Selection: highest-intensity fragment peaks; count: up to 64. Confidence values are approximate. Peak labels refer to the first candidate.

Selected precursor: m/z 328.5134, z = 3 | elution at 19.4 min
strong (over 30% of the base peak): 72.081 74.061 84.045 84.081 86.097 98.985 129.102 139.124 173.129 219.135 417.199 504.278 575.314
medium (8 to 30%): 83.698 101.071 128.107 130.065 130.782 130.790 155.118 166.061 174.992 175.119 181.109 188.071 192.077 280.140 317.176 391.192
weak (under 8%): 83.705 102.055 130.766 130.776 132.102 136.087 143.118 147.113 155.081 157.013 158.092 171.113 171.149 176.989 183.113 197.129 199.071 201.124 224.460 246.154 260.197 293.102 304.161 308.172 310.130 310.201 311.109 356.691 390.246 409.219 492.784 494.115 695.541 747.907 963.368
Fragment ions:
175.12,y1
304.16,y2
391.19,y3
504.28,y4
575.31,y5
356.69,y6(2+)
201.12,b2
409.22,b4
158.09,y1-NH3
183.11,b2-H2O
74.06,a1
173.13,a2
143.12,int VA-CO
171.11,int VA
280.14,int AHA
308.17,int VAH
72.08,immonium V
84.05,immonium E-H2O
86.10,immonium L/I
102.06,immonium E
Best match: TVAHAISER
Assignment confidence: 99%
Modified residues: none
Calculated mass: 982.5196 Da
Error: -1.2 ppm
Intensity explained: 47%
Backbone bonds with an ion: 7 of 8
Source protein: SWI/SNF-related matrix-associated actin-dependent regulator of chromatin subfamily A member 2 (SMARCA2, P51531)
Protein positions: 703-711
Protein's organism: Homo sapiens
Neutral mass: 982.518 Da
Order not fixed by the main ion series: T1-V2

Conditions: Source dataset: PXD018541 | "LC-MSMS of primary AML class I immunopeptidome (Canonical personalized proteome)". Taxonomy: Homo sapiens. Sample details: material: leukemic blasts; clinical group: acute myeloid leukemia; extract: MHC class I peptides. The samples were not digested with a protease. MS/MS acquired on Q Exactive HF.